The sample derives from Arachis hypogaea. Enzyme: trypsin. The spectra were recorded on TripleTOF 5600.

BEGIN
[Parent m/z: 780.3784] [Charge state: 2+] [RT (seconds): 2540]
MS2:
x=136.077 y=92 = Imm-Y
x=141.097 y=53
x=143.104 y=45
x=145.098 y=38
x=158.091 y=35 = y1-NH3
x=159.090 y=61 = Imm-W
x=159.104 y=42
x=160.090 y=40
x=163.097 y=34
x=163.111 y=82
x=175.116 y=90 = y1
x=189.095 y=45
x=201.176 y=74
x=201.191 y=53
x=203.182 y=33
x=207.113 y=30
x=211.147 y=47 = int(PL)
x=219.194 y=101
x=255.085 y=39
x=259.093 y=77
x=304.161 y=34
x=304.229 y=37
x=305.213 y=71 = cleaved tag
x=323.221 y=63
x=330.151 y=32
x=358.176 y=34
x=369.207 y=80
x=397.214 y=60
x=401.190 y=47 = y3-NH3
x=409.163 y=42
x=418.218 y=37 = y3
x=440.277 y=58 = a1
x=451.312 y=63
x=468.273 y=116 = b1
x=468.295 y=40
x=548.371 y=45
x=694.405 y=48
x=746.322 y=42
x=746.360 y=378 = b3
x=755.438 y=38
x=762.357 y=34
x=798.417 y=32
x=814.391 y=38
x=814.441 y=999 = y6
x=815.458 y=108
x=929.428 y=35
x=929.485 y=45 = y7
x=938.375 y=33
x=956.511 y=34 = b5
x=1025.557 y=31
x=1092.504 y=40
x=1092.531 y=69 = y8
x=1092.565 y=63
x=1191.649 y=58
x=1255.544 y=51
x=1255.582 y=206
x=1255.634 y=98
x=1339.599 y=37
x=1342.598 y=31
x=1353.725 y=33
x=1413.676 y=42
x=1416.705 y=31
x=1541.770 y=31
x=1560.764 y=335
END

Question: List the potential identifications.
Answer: {"(itraq8)-YYDPLWWGR": 0.99}

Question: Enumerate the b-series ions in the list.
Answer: b1, b3 and b5.

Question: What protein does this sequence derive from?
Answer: Pectate lyase superfamily protein domain-containing protein (Ahy_B06g080196, A0A444YHA7), residues 320 to 328; number of other genes with the same peptide: 1.

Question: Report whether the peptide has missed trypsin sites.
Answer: Count: 0.